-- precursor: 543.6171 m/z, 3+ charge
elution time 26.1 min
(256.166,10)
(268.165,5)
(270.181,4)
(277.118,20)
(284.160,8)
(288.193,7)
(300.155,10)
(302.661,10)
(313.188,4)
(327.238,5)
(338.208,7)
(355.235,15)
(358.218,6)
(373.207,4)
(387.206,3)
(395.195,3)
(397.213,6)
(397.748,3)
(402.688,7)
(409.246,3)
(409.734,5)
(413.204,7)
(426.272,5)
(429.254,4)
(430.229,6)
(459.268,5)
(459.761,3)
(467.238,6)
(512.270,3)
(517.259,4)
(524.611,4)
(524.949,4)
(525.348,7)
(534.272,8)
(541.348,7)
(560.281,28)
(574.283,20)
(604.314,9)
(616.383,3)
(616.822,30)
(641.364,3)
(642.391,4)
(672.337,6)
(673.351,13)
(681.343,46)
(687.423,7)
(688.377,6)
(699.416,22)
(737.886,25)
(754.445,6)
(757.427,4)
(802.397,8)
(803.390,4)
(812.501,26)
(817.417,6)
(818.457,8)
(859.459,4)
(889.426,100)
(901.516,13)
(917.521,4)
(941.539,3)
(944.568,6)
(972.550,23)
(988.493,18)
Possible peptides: {"GPIEIWTIDGESRR": "very likely, 90%"}
PTMs: none
Chemical formula: C71H113N21O23
Calculated monoisotopic mass: 1627.8318 Da
Matched intensity: 26%
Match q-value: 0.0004
Order not fixed by the main ion series: T7-D9, G10-R14
What each peak is:
y11++	681.343
y10++	616.822
y9++	560.281
y12++	737.886
y5++	302.661
y5	604.314
y8++	467.238
y11-H2O++	672.337
b3	268.165
y13+++ isotope	524.949
y13+++	524.611

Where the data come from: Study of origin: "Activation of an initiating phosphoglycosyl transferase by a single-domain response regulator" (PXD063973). The specimen is from Myxococcus xanthus DK 1622. The sample: strain: DK1622 background; material: cells. Proteins were digested with trypsin. Fragment spectra were generated by HCD and measured on Orbitrap Exploris 480.